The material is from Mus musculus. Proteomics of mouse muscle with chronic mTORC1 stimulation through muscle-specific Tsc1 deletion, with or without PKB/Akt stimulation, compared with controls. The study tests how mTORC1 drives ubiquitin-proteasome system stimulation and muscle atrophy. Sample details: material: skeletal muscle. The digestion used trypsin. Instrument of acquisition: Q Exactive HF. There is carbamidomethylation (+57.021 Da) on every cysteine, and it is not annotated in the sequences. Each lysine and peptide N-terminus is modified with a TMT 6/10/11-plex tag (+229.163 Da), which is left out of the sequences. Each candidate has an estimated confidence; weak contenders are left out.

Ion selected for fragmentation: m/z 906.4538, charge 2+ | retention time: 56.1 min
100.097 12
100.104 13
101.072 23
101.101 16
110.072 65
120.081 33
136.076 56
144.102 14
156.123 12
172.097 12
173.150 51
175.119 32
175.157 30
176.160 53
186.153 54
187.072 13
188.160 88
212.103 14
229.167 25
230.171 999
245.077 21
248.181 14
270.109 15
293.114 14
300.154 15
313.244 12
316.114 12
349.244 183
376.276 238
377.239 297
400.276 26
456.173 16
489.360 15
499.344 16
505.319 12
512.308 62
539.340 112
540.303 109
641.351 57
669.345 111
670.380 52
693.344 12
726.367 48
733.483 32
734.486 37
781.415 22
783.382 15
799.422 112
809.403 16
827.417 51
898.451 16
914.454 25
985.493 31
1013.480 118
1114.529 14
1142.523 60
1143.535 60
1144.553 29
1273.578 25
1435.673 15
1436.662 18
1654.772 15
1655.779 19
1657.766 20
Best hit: FYEGTADEMYK
Match confidence: high, 99%
PTMs: only the fixed ones | Calculated mass: 1810.8853 Da | Mass error: +4.3 ppm | Matched intensity: 77% | Cleavages seen: 10 of 10 | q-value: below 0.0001 | Protein: Hydroxyacylglutathione hydrolase, mitochondrial (Hagh, Q99KB8) | Observed mass: 1810.893 Da
Annotated peaks: 120.081 immonium F, 136.076 immonium Y, 187.072 internal-EG, 230.171 tag ion, 245.077 internal-DE, 293.114 internal-YE, 316.114 internal-ADE, 349.244 a1, 376.276 y1, 377.239 b1, 512.308 a2, 539.340 y2, 540.303 b2, 641.351 a3, 669.345 b3, 670.380 y3, 726.367 b4, 781.415 y4-H2O, 799.422 y4, 809.403 b5-H2O, 827.417 b5, 898.451 b6, 914.454 y5, 985.493 y6, 1013.480 b7, 1114.529 a8, 1142.523 b8, 1143.535 b8 iso1, 1435.673 y10